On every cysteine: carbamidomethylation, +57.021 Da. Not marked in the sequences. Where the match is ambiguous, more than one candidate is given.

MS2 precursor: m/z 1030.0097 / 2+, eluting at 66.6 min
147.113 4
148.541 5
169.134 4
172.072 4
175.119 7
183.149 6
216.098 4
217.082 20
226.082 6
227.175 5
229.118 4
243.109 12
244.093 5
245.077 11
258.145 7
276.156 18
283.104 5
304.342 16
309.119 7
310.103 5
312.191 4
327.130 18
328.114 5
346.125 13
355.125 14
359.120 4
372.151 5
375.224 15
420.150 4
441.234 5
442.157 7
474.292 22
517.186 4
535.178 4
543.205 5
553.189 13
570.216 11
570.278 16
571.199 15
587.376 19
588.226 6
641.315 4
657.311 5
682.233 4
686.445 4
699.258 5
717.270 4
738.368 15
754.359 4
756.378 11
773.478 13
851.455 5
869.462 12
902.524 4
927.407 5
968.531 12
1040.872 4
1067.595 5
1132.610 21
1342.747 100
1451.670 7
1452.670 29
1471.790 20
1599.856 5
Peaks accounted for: 147.113: y1; 172.072: int NG; 216.098: int EN-CO; 217.082: b2; 226.082: int EN-H2O; 229.118: int VE; 243.109: int NGA; 244.093: int EN; 245.077: int DE; 258.145: y2-H2O; 276.156: y2; 312.191: int PIT; 328.114: b3-H2O; 346.125: b3; 359.120: int DEN; 372.151: int ENGA; 375.224: y3; 441.234: int EPIT; 442.157: b4-H2O; 474.292: y4; 517.186: b5; 570.216: b6-H2O; 570.278: int PITEE; 571.199: b6-NH3; 587.376: y5; 588.226: b6; 657.311: int PITEES; 686.445: y6; 699.258: b7-H2O; 717.270: b7; 773.478: y7; 902.524: y8; 927.407: b9; 1132.610: y10; 1342.747: y12; 1471.790: y13; 1599.856: y15
Likeliest peptide: TDENGAEPITEESVIVVEK
Conf.: 99%
Modifications: none
Elemental formula: C87H143N21O36
Theoretical neutral mass: 2058.0005 Da
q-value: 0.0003
Precursor neutral mass: 2058.005 Da
Peptide ends: one end was not made by the enzyme
Order not fixed by the main ion series: T1-D2, P8-I9, T10-E11

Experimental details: Protein cleavage by trypsin. Acquisition was done on Q Exactive.